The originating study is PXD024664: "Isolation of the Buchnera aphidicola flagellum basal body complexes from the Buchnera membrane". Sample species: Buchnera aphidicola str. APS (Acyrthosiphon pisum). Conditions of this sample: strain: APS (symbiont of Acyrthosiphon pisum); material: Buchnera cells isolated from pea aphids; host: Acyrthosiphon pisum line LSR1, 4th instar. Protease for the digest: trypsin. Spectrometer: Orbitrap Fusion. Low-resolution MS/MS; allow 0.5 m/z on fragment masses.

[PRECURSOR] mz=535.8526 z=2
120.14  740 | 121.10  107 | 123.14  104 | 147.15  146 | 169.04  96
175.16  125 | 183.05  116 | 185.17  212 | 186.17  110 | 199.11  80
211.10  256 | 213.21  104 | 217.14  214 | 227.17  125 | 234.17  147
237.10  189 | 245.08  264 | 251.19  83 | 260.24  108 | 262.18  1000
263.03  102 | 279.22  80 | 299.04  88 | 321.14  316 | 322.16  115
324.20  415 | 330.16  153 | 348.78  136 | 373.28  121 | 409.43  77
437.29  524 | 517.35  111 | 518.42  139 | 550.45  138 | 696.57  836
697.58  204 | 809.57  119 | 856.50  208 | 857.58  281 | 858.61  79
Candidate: FNIPLIIIK
Assignment confidence: confident, 99%
Monoisotopic mass: 1069.6900 Da; Share of listed intensity explained: 36%; Cleavages seen: 5 of 8; Protein: 5'-methylthioadenosine/S-adenosylhomocysteine nucleosidase (mtnN, P57306); Residues whose order the peaks leave open: F1-N2, P4-I6
Explained peaks:
* 147.15 = y1
* 234.17 = a2
* 245.08 = b2-17
* 260.24 = y2
* 262.18 = b2
* 348.78 = y6(2+)
* 373.28 = y3
* 696.57 = y6
* 697.58 = y6 iso1
* 809.57 = y7